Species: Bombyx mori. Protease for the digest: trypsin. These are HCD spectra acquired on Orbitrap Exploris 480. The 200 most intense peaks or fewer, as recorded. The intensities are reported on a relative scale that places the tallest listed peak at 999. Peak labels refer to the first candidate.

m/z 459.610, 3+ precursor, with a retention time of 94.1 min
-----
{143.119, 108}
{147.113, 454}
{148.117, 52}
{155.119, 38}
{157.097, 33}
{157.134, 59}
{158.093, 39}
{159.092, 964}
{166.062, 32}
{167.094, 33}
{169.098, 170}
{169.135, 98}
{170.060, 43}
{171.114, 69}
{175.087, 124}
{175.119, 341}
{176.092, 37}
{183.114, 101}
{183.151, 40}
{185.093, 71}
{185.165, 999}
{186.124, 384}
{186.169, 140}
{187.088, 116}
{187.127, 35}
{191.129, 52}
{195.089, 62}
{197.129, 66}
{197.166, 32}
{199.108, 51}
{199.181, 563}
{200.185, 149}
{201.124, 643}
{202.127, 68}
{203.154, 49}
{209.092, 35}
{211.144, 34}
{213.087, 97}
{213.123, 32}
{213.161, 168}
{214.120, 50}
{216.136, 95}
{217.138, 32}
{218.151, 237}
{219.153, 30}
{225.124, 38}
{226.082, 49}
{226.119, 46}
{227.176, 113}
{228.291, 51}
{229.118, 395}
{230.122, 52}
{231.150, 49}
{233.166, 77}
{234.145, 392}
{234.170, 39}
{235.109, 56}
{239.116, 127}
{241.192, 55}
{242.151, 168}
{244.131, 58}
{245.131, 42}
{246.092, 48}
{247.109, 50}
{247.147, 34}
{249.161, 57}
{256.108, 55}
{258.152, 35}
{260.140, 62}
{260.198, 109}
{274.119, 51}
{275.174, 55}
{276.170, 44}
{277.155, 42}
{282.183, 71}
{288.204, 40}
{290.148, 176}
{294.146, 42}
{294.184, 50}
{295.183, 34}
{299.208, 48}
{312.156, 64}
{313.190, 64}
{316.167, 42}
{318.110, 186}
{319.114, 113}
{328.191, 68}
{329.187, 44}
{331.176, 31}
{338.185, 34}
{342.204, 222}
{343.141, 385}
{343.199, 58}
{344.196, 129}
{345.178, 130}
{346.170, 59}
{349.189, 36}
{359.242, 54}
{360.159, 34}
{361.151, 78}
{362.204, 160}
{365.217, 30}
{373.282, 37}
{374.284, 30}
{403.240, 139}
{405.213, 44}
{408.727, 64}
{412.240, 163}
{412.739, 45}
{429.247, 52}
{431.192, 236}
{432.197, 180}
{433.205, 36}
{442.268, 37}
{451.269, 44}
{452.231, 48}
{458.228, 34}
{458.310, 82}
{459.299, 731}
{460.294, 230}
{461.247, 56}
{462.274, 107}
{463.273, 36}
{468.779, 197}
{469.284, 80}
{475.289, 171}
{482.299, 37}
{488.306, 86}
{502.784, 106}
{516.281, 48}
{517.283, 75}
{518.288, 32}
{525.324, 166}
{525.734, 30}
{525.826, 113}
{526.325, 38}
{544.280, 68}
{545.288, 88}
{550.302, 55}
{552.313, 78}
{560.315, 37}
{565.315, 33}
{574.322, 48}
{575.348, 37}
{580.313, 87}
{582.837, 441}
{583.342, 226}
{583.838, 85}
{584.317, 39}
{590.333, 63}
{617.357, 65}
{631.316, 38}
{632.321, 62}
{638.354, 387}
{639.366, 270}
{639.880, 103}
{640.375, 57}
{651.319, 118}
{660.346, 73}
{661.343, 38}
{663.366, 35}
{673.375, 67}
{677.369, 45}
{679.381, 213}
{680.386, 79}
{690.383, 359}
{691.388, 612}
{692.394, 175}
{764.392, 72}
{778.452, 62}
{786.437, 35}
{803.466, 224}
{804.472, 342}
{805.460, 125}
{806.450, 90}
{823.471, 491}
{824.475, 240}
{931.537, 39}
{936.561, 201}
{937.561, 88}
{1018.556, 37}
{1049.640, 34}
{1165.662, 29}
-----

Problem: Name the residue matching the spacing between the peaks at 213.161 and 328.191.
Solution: The distance between the peaks is 115.030, which fits the residue mass of aspartate (D), 115.027.

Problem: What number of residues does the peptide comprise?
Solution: Residues: 11.

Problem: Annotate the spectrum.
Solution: 147.113: y1 +K | 234.145: y2 +S | 362.204: y3 +Q | 475.289: y4 +I | 638.354: y5 +Y | 823.471: y6 +K(cam) | 412.240: y6++ | 936.561: y7 +I | 468.779: y7++ | 1049.640: y8 +L | 525.324: y8++ | 582.837: y9++ +D | 213.161: b2 +VI | 328.191: b3 +D | 216.136: y2-H2O | 344.196: y3-H2O | 345.178: y3-NH3 | 805.460: y6-H2O | 806.450: y6-NH3 | 574.322: y9-NH3++ | 185.165: a2 | 342.204: internal IDL | 405.213: internal YIQ | 462.274: internal IK(cam)Y | 590.333: internal K(cam)YIQ | 148.117: y1 isotope | 186.169: a2 isotope | 217.138: y2-H2O isotope | 412.739: y6++ isotope | 463.273: internal IK(cam)Y isotope | 469.284: y7++ isotope | 525.826: y8++ isotope | 526.325: y8++ 2nd isotope | 583.342: y9++ isotope | 583.838: y9++ 2nd isotope | 824.475: y6 isotope | 937.561: y7 isotope

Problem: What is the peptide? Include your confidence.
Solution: VIDLIK(cam)YIQSK
Match probability: 90%

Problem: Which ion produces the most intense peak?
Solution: m/z 185.165 is labelled a2, which refers to the first 2 residues (VI), charge 1+, minus CO.

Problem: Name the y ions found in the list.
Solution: y1, y2, y3, y4, y5, y6, y7, y8 and y9.

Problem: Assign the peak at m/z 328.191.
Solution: The peak at m/z 328.191 is the ion b3, which here means the first 3 residues (VID), charge 1+.